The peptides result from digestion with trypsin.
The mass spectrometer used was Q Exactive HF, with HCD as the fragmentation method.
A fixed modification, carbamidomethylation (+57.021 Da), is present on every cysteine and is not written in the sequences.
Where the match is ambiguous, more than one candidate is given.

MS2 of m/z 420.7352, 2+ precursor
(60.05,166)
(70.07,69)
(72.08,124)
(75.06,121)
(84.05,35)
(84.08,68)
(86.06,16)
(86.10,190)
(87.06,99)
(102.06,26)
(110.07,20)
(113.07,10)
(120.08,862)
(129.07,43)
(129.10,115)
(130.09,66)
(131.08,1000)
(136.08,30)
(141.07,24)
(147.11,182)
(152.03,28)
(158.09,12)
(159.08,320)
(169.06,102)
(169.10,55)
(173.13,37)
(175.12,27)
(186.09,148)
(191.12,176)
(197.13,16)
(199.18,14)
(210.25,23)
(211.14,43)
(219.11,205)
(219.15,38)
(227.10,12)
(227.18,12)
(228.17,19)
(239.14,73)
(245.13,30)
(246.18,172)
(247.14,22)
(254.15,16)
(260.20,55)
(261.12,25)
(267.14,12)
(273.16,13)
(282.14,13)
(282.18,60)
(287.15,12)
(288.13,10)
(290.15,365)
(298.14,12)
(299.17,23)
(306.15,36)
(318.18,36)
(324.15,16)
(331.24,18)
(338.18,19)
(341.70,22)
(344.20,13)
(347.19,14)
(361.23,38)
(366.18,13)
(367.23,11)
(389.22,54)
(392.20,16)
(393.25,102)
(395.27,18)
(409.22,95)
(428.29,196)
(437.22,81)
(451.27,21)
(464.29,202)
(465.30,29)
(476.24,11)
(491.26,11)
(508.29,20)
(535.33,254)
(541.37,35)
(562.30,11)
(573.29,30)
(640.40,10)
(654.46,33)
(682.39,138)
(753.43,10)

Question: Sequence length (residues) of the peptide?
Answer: 8 residues.

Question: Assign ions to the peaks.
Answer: 147.11 y1, 246.18 y2, 393.25 y3, 464.29 y4, 535.33 y5, 682.39 y6, 341.70 y6++, 753.43 y7, 159.08 b2, 306.15 b3, 129.10 y1-H2O, 130.09 y1-NH3, 228.17 y2-H2O, 141.07 b2-H2O, 288.13 b3-H2O, 60.05 a1, 131.08 a2, 191.12 int(AF-CO), 219.11 int(AF), 219.15 int(FV-CO), 247.14 int(FV), 290.15 int(AFA), 318.18 int(AFV), 389.22 int(AAFV), 437.22 int(FAAF), 72.08 Imm-V, 84.08 Imm-K-NH3, 120.08 Imm-F

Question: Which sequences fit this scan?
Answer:
#1 SAFAAFVK (99%)

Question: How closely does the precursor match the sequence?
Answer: The calculated value is m/z 420.7343, and the resulting error is +2.0 ppm.

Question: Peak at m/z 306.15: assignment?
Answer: You are looking at b3 at m/z 306.15, which corresponds to the first 3 residues (SAF), charge 1+.